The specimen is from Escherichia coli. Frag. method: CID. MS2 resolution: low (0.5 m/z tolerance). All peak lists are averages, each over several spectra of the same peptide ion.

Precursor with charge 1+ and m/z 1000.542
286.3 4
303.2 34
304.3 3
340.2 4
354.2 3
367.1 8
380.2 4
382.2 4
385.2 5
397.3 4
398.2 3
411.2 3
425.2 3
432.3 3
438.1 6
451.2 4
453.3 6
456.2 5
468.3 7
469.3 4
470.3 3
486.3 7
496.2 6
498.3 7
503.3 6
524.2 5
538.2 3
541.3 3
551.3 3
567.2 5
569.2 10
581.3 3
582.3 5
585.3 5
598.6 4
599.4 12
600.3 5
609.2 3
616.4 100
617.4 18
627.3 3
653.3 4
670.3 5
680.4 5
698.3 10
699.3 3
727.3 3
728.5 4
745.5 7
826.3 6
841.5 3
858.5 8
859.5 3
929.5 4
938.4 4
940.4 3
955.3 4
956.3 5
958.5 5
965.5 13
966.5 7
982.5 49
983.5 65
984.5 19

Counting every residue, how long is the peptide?
It contains 9 residues.

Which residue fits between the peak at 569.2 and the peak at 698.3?
The peaks are 129.1 apart, matching glutamate (E) with residue mass 129.0.

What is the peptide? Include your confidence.
AALELAEQR
Confidence: 99%

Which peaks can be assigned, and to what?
[(303.2, "y2"), (569.2, "b6"), (599.4, "y5-17"), (600.3, "y5-17+i"), (616.4, "y5"), (617.4, "y5+i"), (698.3, "b7"), (699.3, "b7+i"), (858.5, "y7"), (859.5, "y7+i"), (982.5, "precursor-18"), (983.5, "precursor-17")]

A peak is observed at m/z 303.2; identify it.
m/z 303.2 is y2: the last 2 residues (QR), charge 1+.

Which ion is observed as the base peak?
The peak at m/z 616.4 comes from y5, that is, the last 5 residues (LAEQR), charge 1+.